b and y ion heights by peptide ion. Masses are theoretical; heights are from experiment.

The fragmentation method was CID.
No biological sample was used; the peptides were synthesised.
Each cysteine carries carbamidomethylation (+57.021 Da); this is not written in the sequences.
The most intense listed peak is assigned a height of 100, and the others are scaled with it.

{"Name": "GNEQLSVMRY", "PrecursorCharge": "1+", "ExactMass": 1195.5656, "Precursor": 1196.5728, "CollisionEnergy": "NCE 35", "msms": [[896.466, 100, "y_7"], [1015.499, 51, "b_9"], [1025.508, 10, "y_8"], [768.407, 8, "y_6"], [655.323, 7, "y_5"], [469.223, 6, "y_3"], [728.357, 4, "b_7"], [542.257, 4, "b_5"], [568.291, 4, "y_4"], [1139.551, 3, "y_9"], [629.289, 3, "b_6"], [859.398, 2, "b_8"], [429.173, 2, "b_4"], [338.182, 1, "y_2"]]}

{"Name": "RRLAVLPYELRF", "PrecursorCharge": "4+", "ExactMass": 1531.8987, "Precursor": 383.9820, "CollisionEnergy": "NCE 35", "msms": [[355.245, 100, "b_6++"], [366.885, 81, "b_9+++"], [485.303, 74, "b_8++"], [435.271, 65, "y_3"], [269.517, 54, "b_7+++"], [564.314, 38, "y_4"], [403.772, 17, "b_7++"], [549.825, 17, "b_9++"], [456.614, 15, "b_11+++"], [323.871, 10, "b_8+++"], [404.580, 10, "b_10+++"], [166.086, 7, "y_1"], [282.661, 6, "y_4++"], [322.187, 6, "y_2"], [298.703, 5, "b_5++"], [218.139, 5, "y_3++"], [237.166, 2, "b_6+++"], [727.377, 2, "y_5"], [469.261, 2, "y_7++"], [709.483, 1, "b_6"], [313.210, 1, "b_2"], [157.108, 1, "b_2++"], [364.192, 1, "y_5++"], [518.795, 1, "y_8++"], [554.313, 1, "y_9++"], [249.169, 1, "b_4++"], [596.399, 1, "b_5"], [610.856, 1, "y_10++"], [412.719, 1, "y_6++"], [199.471, 1, "b_5+++"]]}

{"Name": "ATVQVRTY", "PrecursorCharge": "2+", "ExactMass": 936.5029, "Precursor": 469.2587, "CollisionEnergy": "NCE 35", "msms": [[383.216, 100, "y_6++"], [666.357, 82, "y_5"], [538.298, 64, "y_4"], [439.230, 43, "y_3"], [765.425, 41, "y_6"], [655.389, 37, "b_6"], [283.129, 24, "y_2"], [756.436, 18, "b_7"], [400.219, 14, "b_4"], [499.287, 12, "b_5"], [173.092, 10, "b_2"], [182.081, 9, "y_1"], [433.740, 6, "y_7++"], [378.722, 4, "b_7++"], [272.160, 4, "b_3"], [333.682, 4, "y_5++"], [328.198, 2, "b_6++"], [866.473, 1, "y_7"]]}

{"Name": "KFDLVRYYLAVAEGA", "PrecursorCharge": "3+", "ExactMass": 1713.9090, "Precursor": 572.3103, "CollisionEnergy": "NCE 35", "msms": [[813.438, 100, "b_14++"], [784.927, 41, "b_13++"], [684.887, 31, "b_11++"], [720.380, 22, "y_13++"], [720.406, 22, "b_12++"], [759.451, 7, "b_6"], [635.353, 5, "b_10++"], [347.156, 5, "y_4"], [504.282, 3, "b_4"], [446.225, 2, "y_5"], [276.119, 2, "y_3"], [276.171, 2, "b_2"], [517.262, 2, "y_6"], [793.409, 1, "y_8"], [630.346, 1, "y_7"], [956.472, 1, "y_9"], [606.325, 1, "y_11++"], [603.350, 1, "b_5"], [793.914, 1, "y_14++"], [391.198, 1, "b_3"], [380.229, 1, "b_6++"], [302.179, 1, "b_5++"], [1198.662, 1, "b_9"], [1368.767, 1, "b_11"], [922.515, 1, "b_7"], [1269.699, 1, "b_10"], [196.102, 1, "b_3++"]]}

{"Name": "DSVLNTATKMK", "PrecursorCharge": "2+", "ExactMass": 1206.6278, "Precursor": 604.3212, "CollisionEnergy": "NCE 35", "msms": [[793.424, 100, "y_7"], [906.508, 76, "y_8"], [546.808, 66, "y_10++"], [503.292, 35, "y_9++"], [679.381, 34, "y_6"], [453.758, 25, "y_8++"], [302.135, 23, "b_3"], [578.333, 23, "y_5"], [1061.530, 19, "b_10"], [507.296, 18, "y_4"], [278.153, 10, "y_2"], [415.219, 10, "b_4"], [406.248, 8, "y_3"], [1005.576, 7, "y_9"], [397.215, 6, "y_7++"], [802.394, 4, "b_8"], [529.262, 4, "b_5"], [630.309, 4, "b_6"], [930.489, 4, "b_9"], [203.066, 4, "b_2"], [701.346, 2, "b_7"], [531.268, 1, "b_10++"], [465.748, 1, "b_9++"]]}

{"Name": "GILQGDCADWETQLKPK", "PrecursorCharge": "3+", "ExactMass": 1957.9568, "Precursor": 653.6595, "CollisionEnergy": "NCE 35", "msms": [[774.362, 100, "y_13++"], [838.391, 75, "y_14++"], [894.933, 49, "y_15++"], [745.851, 10, "y_12++"], [284.197, 10, "b_3"], [412.255, 5, "b_4"], [688.337, 3, "y_11++"], [613.403, 3, "y_5"], [469.277, 2, "b_5"], [608.322, 1, "y_10++"], [584.304, 1, "b_6"], [572.803, 1, "y_9++"], [1029.573, 1, "y_8"], [515.290, 1, "y_8++"], [243.176, 1, "y_4++"], [244.166, 1, "y_2"], [858.406, 1, "b_15++"], [744.334, 1, "b_7"], [372.261, 1, "y_3"], [815.372, 1, "b_8"], [906.933, 1, "b_16++"], [930.399, 1, "b_9"], [714.451, 1, "y_6"], [1587.711, 1, "b_14"], [1547.716, 1, "y_13"], [1215.637, 1, "y_10"]]}

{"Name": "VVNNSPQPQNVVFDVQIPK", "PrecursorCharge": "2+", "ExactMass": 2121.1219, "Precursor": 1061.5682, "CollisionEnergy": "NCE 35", "msms": [[1383.763, 100, "y_12"], [1608.874, 73, "y_14"], [804.941, 46, "y_14++"], [1878.971, 41, "b_17"], [846.472, 39, "y_7"], [962.500, 35, "y_17++"], [945.540, 35, "y_8"], [1044.609, 26, "y_9"], [514.262, 20, "b_5"], [848.457, 18, "y_15++"], [739.373, 18, "b_7"], [699.404, 18, "y_6"], [584.377, 16, "y_5"], [1158.652, 16, "y_10"], [1177.596, 14, "b_11"], [1276.664, 13, "b_12"], [1765.887, 9, "b_16"], [1538.760, 9, "b_14"], [1637.828, 8, "b_15"], [964.485, 7, "b_9"], [905.478, 7, "y_16++"], [1423.733, 7, "b_13"], [485.308, 7, "y_4"], [1695.906, 7, "y_15"], [357.250, 7, "y_3"], [1078.528, 4, "b_10"], [427.230, 4, "b_4"], [692.385, 4, "y_12++"], [1511.822, 3, "y_13"], [1286.710, 1, "y_11"], [1012.034, 1, "y_18++"], [756.414, 1, "y_13++"], [313.187, 1, "b_3"], [836.426, 1, "b_8"], [1809.949, 1, "y_16"], [611.315, 1, "b_6"], [1923.992, 1, "y_17"]]}